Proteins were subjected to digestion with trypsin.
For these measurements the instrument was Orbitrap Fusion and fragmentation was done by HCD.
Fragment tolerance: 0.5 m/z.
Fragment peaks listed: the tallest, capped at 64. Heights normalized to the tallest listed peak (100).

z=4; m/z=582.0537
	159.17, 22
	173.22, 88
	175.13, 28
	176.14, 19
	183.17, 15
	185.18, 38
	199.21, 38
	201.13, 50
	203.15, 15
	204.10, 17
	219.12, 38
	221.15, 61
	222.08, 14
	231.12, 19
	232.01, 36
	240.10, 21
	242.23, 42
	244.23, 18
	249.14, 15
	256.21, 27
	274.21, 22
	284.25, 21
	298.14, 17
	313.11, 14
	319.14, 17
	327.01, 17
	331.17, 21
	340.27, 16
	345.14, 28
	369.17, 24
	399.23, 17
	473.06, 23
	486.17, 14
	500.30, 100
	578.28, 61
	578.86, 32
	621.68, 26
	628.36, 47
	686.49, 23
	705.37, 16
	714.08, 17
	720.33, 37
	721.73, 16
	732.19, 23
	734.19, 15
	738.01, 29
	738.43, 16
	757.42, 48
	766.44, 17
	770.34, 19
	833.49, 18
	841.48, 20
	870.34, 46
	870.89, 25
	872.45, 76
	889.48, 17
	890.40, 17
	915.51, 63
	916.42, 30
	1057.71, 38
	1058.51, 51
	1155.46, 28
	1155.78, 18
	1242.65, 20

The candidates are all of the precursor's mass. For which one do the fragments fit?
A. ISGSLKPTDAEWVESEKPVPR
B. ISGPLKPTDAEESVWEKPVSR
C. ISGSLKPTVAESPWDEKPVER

Option C. b and y ions with a match: 10 for A, 7 for B and 16 for C.

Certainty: confident
Annotation: 500.30: y(4) | 173.22: a(2) | 872.45: y(7) | 1058.51: y(8) | 201.13: b(2) | 757.42: y(6) | 628.36: y(5) | 870.34: y(15) 2+ | 345.14: b(4) | 175.13: y(1) | 1155.46: y(9) | 621.68: y(10) 2+ | 686.49: y(11) 2+ | 159.17: Imm-W | 240.10: b(3)-H2O | 1242.65: y(10) | 766.44: b(8)-H2O | 721.73: y(12) 2+ | 183.17: b(2)-H2O